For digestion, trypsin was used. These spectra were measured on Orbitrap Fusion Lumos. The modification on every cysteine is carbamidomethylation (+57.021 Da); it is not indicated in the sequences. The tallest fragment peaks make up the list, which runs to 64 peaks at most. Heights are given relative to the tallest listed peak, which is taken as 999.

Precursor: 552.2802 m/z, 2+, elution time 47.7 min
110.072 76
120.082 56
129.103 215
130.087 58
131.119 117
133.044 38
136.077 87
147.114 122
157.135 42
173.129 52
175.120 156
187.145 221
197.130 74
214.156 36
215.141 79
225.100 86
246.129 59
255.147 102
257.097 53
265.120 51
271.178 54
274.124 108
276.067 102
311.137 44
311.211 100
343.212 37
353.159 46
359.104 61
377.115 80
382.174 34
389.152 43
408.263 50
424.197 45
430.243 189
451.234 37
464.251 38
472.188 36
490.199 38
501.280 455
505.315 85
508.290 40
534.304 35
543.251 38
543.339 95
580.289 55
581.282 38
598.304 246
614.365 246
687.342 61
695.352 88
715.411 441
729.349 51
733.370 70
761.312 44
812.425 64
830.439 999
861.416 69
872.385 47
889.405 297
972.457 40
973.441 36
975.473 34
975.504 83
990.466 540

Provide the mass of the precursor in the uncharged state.
The m/z less the proton mass (1.00728), all multiplied by 2, is 1102.546 Da.

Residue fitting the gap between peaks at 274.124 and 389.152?
gap=115.028; residue=aspartate (D); residue mass=115.027

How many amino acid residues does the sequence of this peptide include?
Number of residues: 10.

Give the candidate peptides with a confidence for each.
ICDTLASAPR (prob. 99%)

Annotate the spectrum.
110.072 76 n/a
120.082 56 n/a
129.103 215 n/a
130.087 58 n/a
131.119 117 n/a
133.044 38 imm(C(cam))
136.077 87 n/a
147.114 122 n/a
157.135 42 n/a
173.129 52 n/a
175.120 156 y1
187.145 221 internal-TL-CO
197.130 74 internal-TL-H2O
214.156 36 n/a
215.141 79 internal-TL
225.100 86 n/a
246.129 59 a2
255.147 102 y2-NH3
257.097 53 n/a
265.120 51 n/a
271.178 54 n/a
274.124 108 b2
276.067 102 internal-CD
311.137 44 n/a
311.211 100 n/a
343.212 37 y3
353.159 46 n/a
359.104 61 internal-CDT-H2O
377.115 80 internal-CDT
382.174 34 n/a
389.152 43 b3
408.263 50 n/a
424.197 45 n/a
430.243 189 y4
451.234 37 n/a
464.251 38 n/a
472.188 36 b4-H2O
490.199 38 b4
501.280 455 y5
505.315 85 n/a
508.290 40 n/a
534.304 35 n/a
543.251 38 n/a
543.339 95 n/a
580.289 55 n/a
581.282 38 n/a
598.304 246 n/a
614.365 246 y6
687.342 61 n/a
695.352 88 n/a
715.411 441 y7
729.349 51 n/a
733.370 70 n/a
761.312 44 n/a
812.425 64 y8-H2O
830.439 999 y8
861.416 69 n/a
872.385 47 n/a
889.405 297 n/a
972.457 40 y9-H2O
973.441 36 y9-NH3
975.473 34 n/a
975.504 83 n/a
990.466 540 y9

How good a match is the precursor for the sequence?
Taking 552.2793 as the calculated m/z, the error equals +1.6 ppm.

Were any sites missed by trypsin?
No site was missed.